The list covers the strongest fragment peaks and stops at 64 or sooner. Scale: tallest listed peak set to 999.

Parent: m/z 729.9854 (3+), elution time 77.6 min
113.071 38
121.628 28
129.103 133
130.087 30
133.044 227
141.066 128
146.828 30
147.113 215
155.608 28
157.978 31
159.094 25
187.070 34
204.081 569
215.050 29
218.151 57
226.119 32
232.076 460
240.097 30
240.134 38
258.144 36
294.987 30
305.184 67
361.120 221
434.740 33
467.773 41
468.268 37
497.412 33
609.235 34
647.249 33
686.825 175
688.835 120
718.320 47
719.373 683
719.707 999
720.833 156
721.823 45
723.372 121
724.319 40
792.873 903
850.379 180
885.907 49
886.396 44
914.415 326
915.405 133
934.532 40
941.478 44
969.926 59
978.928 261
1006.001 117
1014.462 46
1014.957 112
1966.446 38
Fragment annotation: 147.113 y1, 218.151 y2, 305.184 y3, 934.532 y9, 467.773 y9^2, 686.825 y12^2, 792.873 y14^2, 850.379 y15^2, 885.907 y16^2, 914.415 y17^2, 978.928 y18^2, 1014.462 y19^2, 232.076 b2, 361.120 b3, 129.103 y1-H2O, 130.087 y1-NH3, 969.926 y18-H2O^2, 133.044 a1, 204.081 a2, 187.070 internal-EG
Peptide matches:
  C(cam)AEGADPDC(cam)YDTRTSALSAK - very high, 99%
Molecular formula: C87H138N26O36S2 | Calculated mass: 2186.9208 Da | Mass error: +6.2 ppm | Share of listed intensity explained: 55% | Bonds covered: 11 of 19 | From protein: Vitamin D-binding protein (GC, P02774) | Location: 75-94 | Protein's organism: Homo sapiens | Neutral mass: 2186.934 Da | Order not fixed by the main ion series: P7-D8, C9-D11, T12-L17

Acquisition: Organism of origin: Homo sapiens. Conditions of this sample: material: colorectal tissue, microdissected cells (FFPE); clinical group: adenoma. How were the ions fragmented? By HCD.